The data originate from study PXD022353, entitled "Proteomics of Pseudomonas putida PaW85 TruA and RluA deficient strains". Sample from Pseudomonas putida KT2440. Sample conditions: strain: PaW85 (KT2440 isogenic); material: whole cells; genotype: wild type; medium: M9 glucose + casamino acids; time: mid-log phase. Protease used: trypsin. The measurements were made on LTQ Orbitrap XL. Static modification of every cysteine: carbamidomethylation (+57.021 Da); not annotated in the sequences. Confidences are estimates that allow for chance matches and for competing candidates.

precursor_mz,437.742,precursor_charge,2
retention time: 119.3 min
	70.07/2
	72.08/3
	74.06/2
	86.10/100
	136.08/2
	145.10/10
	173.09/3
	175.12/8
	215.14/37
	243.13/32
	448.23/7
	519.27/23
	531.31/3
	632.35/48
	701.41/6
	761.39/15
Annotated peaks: 175.12 [y1] | 448.23 [y3] | 519.27 [y4] | 632.35 [y5] | 761.39 [y6] | 243.13 [b2] | 215.14 [a2] | 86.10 [imm. L/I]
Match: IEIASWR (99%)
Molecular formula: C40H63N11O11 | Intensity explained: 89% | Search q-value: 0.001 | Precursor neutral mass: 873.469 Da